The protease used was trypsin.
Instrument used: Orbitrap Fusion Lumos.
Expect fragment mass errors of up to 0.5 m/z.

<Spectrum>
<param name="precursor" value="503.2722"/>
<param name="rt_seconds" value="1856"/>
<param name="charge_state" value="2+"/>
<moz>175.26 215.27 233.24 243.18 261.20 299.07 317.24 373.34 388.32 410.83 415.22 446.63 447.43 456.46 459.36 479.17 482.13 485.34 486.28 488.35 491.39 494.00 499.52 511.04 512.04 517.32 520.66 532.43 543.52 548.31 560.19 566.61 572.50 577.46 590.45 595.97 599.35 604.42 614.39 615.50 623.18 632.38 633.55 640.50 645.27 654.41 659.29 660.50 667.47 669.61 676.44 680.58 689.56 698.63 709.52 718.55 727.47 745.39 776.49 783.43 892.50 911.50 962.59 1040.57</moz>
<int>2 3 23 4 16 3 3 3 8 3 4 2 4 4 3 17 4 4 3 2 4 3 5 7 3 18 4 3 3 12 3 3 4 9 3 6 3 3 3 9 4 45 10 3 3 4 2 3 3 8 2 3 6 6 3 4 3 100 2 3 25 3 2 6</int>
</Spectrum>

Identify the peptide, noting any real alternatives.
LFLDEAAAR - 99%

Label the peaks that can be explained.
y1 at 175.26; a2 at 233.24; b2-H2O at 243.18; b2 at 261.20; y3 at 317.24; y4 at 388.32; y5 at 517.32; y6-H2O at 614.39; y6 at 632.38; y6 isotope at 633.55; y7-H2O at 727.47; y7 at 745.39; y8 at 892.50

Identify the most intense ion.
The peak at m/z 745.39 is assigned to y7, which represents the last 7 residues (LDEAAAR), charge 1+.